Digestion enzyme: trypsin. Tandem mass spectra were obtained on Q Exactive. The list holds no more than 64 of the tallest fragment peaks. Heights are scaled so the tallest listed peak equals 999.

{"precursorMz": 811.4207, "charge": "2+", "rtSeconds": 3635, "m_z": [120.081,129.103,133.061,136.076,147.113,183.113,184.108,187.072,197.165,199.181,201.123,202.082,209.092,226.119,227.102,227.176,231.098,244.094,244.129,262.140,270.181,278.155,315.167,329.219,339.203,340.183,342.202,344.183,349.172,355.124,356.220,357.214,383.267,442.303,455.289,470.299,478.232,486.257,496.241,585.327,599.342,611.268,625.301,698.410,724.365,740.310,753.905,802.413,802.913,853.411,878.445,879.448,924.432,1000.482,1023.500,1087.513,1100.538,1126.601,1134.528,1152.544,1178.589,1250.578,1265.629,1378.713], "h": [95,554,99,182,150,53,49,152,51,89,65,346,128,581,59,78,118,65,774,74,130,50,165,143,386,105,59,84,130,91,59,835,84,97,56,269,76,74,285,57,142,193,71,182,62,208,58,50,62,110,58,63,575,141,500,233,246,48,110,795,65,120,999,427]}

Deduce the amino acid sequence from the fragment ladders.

Precursor m/z 811.4207, charge 2+, neutral mass 1620.827 Da.

Reading the y ions from the C-terminus, with water plus a proton (19.018) as the start:
y1 147.113: +128.095 = K
y2 262.140: +115.027 = D
y3 349.172: +87.032 = S
y4 496.241: +147.069 = F
y5 611.268: +115.027 = D
y6 740.310: +129.042 = E
y8 924.432: +184.122 = a gap that could be A + L/I
y9 1023.500: +99.068 = V
y10 1152.544: +129.044 = E
y11 1265.629: +113.085 = L/I
y12 1378.713: +113.084 = L/I
MH+ exceeds the last y ion by 243.12, corresponding to a gap that could be D + K, or R + S

b ladder, starting at 1.007 for a proton, read from the N-terminus:
b2 244.129: +243.122 = a gap that could be D + K, or R + S
b3 357.214: +113.085 = L/I
b4 470.299: +113.085 = L/I
b5 599.342: +129.043 = E
b6 698.410: +99.068 = V
b? 1126.601: +428.191 = a gap, left open

So far the sequence reads <gap 243.122>LLEV<gap 184.122>EDFSDK, with masses in place of the unread parts. L stands for leucine or isoleucine, which have the same mass.

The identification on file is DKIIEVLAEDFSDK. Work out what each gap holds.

The gap of 243.122 is DK, calculated 243.122.
The gap of 184.122 is LA, calculated 184.121.
Calculated mass 1620.825 Da; observed 1620.827 Da.

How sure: firm
Peak annotations: 120.081 -> Imm-F | 129.103 -> y1-H2O+ | 147.113 -> y1+ | 199.181 -> int II-CO | 226.119 -> b2-H2O+ | 227.102 -> b2-NH3+ | 227.176 -> int II | 244.129 -> b2+ | 262.140 -> y2+ | 329.219 -> a3+ | 339.203 -> b3-H2O+ | 340.183 -> b3-NH3+ | 342.202 -> int IEV | 349.172 -> y3+ | 356.220 -> int IIE | 357.214 -> b3+ | 442.303 -> a4+ | 455.289 -> int IIEV | 470.299 -> b4+ | 478.232 -> y4-H2O+ | 496.241 -> y4+ | 599.342 -> b5+ | 611.268 -> y5+ | 698.410 -> b6+ | 740.310 -> y6+ | 753.905 -> y13++ | 802.413 -> parent-H2O++ | 802.913 -> parent-NH3++ | 924.432 -> y8+ | 1023.500 -> y9+ | 1126.601 -> b10+ | 1134.528 -> y10-H2O+ | 1152.544 -> y10+ | 1265.629 -> y11+ | 1378.713 -> y12+
Another precursor seems to contribute: EGGEYSFEVFAEMK, charge 2, m/z 811.86; its peaks: 187.072 -> b2+ | 244.094 -> b3+ | 278.155 -> y2+ | 625.301 -> y5+ | 724.365 -> y6+ | 853.411 -> y7+ | 1000.482 -> y8+ | 1087.513 -> y9+ | 1250.578 -> y10+